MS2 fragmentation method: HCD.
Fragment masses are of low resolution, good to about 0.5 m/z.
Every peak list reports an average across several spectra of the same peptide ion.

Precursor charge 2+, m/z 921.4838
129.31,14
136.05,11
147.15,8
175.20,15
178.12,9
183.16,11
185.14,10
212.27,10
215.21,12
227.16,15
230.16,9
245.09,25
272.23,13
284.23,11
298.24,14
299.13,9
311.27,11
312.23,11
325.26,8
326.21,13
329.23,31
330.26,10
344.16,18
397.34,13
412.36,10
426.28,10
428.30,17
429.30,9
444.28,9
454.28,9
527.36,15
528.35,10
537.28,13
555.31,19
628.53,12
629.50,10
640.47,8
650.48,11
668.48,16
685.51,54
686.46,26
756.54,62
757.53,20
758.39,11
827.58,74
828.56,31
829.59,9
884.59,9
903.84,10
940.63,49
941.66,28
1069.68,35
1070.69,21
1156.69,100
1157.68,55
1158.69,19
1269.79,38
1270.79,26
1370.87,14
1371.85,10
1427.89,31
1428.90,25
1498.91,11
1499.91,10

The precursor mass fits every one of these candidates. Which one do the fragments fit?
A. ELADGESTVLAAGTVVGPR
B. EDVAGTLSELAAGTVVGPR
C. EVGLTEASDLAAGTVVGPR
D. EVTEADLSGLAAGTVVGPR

Pick B, EDVAGTLSELAAGTVVGPR. Match counts for b and y ions: 12 for A, 18 for B, 13 for C and 13 for D.

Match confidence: confident, 99%
Marked peaks: y12 1156.69, y9 827.58, y8 756.54, y7 685.51, y10 940.63, y13 1269.79, y11 1069.68, y15 1427.89, y9 isotope 828.56, y3 329.23, y10 isotope 941.66, y13 isotope 1270.79, y15 isotope 1428.90, b2 245.09, y11 isotope 1070.69, y8 isotope 757.53, b6-H2O 555.31, b3 344.16, y4 428.30, y7-NH3 or b7-H2O 668.48, y5 527.36, b2-H2O 227.16, y1 175.20, y14 1370.87, b3-H2O 326.21, y2 272.23, y6 628.53, y16 1498.91, y3-NH3 312.23, y3-H2O 311.27, y16 isotope 1499.91, y14 isotope 1371.85, b5-H2O 454.28, a5 444.28